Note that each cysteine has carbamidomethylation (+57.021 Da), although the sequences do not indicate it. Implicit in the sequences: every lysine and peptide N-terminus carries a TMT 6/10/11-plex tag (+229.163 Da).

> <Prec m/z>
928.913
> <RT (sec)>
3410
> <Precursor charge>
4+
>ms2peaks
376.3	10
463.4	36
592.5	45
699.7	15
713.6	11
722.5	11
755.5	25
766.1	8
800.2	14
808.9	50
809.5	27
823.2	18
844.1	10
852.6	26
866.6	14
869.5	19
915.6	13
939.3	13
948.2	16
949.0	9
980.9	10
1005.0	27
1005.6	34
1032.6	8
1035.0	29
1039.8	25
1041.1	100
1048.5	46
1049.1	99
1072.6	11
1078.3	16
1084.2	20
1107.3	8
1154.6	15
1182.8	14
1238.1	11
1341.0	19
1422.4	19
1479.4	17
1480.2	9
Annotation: y14++ at 808.9, b17++ at 1048.5, y3 at 592.5, y2 at 463.4, b16++ at 1005.0, y15++ at 852.6, b17-H2O++ at 1039.8, y4 at 755.5, b25++ at 1341.0, y5 at 869.5, b26++ at 1422.4, b13++ at 823.2, b27++ at 1479.4, b15++ at 948.2, b14++ at 866.6, b21++ at 1182.8, a7 at 915.6, b15-H2O++ at 939.3, b11++ at 722.5, y1 at 376.3, b12++ at 766.1, y6 at 1032.6
Peptide call: GYNHGQGSYSYSNSYNSPGGGGGSDYNYESK isolated at M+1 [leaning, 65%]; or GYNHGQGSYSYSN[+0.9840]SYNSPGGGGGSDYNYESK [doubtful, 5%]; or GYNHGQGSYSYSNSYN[+0.9840]SPGGGGGSDYNYESK [doubtful, 5%]
Measured neutral mass: 3711.623 Da (M+1 peak)

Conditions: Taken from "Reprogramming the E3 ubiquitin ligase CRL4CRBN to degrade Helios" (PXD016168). The sample was sourced from Homo sapiens. The sample: run type: fraction series; strain: Jurkat; material: cells; health: T-cell acute lymphoblastic leukemia cell line; time: 4 hours; tmt channels: vehicle (DMSO) x3, ALV1 1 µM, ALV2 1 µM; fraction: 19. Digestion of the proteins employed trypsin. Tandem mass spectra were obtained on Orbitrap Fusion Lumos by means of CID fragmentation. Fragment m/z values are accurate only to about 0.5.